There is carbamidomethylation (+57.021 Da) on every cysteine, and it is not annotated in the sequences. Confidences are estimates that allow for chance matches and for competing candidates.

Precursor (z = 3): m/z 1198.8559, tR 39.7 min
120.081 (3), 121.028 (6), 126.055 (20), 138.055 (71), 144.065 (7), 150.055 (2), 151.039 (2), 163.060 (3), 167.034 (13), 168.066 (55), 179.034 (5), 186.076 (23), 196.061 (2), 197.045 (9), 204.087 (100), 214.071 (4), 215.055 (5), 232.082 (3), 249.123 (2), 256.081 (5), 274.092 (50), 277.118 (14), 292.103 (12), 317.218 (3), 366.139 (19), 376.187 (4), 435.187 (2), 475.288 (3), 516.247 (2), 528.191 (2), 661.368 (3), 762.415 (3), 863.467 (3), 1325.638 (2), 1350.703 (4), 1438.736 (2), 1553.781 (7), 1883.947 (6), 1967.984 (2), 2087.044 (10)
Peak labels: 120.08: Imm-F, 138.06: ox HexNAc fragment, 144.07: ox HexNAc fragment, 168.07: ox HexNAc-2H2O, 186.08: ox HexNAc-H2O, 204.09: ox HexNAc, 249.12: a2, 274.09: ox NeuAc-H2O, 277.12: b2, 292.10: ox NeuAc, 317.22: y3, 366.14: ox HexHexNAc, 376.19: b3, 475.29: y5, 516.25: b5-H2O, 528.19: ox Hex2HexNAc, 661.37: y6, 762.42: y7, 863.47: y8, 1350.70: y12, 1883.95: Y0, 2087.04: Y1
Candidates: {"FEVASPLYN(+1710.60)TTWSAGLK": 0.90}
Theoretical neutral mass: 3593.5442 Da
Precursor error: +0.5 ppm
Cleavages seen: 8 of 16
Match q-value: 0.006
Residues whose order the peaks leave open: F1-E2, A4-S5, P6-N9, S13-A14, G15-K17

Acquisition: Proteins were cut into peptides with trypsin. The experiment used Q Exactive as its mass spectrometer.